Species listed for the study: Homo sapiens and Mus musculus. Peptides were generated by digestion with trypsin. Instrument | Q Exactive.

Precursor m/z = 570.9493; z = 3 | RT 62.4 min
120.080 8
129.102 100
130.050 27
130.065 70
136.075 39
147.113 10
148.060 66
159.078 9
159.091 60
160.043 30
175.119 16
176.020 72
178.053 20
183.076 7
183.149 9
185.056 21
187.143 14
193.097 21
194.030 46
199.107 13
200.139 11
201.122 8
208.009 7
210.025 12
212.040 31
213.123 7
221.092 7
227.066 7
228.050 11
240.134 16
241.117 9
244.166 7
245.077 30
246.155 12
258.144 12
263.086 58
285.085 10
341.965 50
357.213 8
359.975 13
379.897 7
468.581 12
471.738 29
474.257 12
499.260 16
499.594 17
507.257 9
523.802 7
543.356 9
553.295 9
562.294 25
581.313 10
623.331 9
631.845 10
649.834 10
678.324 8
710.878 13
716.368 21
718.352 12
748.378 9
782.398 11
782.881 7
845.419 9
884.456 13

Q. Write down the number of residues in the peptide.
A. It has 14 residues.

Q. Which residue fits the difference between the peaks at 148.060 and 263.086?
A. The residue mass of aspartate (D) is 115.027, which matches the gap of 115.026.

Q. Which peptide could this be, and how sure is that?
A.
1. KEVKVNKYGDTWDE (secure, 99%)

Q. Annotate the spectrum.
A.
- y1-H2O, 130.050
- immonium Y, 136.075
- y1, 148.060
- immonium W, 159.091
- b2-H2O, 240.134
- b2-NH3, 241.117
- y2-H2O, 245.077
- b2, 258.144
- y2, 263.086
- b3, 357.213
- b9++, 523.802
- b10++, 581.313
- b11-NH3++, 623.331
- b11++, 631.845
- b12-NH3++, 716.368
- y12-H2O++, 718.352
- b13++, 782.398

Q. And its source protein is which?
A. OCIA domain-containing protein 1 (OCIAD1, Q9NX40, Homo sapiens), residues 232 to 245; number of other genes with the same peptide: 1.

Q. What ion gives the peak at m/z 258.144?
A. Ion b2 is the peak at m/z 258.144: the first 2 residues (KE), charge 1+.